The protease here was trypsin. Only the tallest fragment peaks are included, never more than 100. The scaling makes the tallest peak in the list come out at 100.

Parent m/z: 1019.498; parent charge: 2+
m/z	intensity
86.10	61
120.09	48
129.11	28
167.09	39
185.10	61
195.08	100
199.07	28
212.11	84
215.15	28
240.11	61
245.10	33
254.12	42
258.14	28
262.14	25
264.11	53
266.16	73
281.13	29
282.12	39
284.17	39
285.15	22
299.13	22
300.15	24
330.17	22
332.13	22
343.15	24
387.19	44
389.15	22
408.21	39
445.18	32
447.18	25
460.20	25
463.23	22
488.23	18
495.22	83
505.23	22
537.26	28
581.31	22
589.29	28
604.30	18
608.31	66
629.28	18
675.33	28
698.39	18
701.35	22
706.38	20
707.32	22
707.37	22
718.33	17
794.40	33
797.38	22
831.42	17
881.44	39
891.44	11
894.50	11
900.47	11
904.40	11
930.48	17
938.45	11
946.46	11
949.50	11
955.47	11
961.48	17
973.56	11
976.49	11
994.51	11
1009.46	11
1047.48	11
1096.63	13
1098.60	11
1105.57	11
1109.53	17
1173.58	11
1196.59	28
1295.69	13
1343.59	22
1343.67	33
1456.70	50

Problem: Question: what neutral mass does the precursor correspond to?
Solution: M = (m/z − 1.00728) × 2 = 2036.981 Da.

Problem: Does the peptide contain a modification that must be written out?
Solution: Yes: carbamidomethylation on C17.

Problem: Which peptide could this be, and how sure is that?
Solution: NPSPSVIFSDLSSVLSC(cam)TK
Est. probability: 99%

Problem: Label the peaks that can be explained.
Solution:
- b2-NH3, 195.08
- b2, 212.11
- b3-H2O, 281.13
- b3-NH3, 282.12
- b3, 299.13
- y3, 408.21
- y4, 495.22
- y5, 608.31
- y6, 707.37
- y7, 794.40
- y8, 881.44
- y9-H2O, 976.49
- y9, 994.51
- y10, 1109.53
- y11, 1196.59
- y12, 1343.67
- y13, 1456.70

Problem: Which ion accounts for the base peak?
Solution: The signal at m/z 195.08 corresponds to b2-NH3, namely the first 2 residues (NP), charge 1+ after loss of ammonia.

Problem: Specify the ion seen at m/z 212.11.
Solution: m/z 212.11 is b2: the first 2 residues (NP), charge 1+.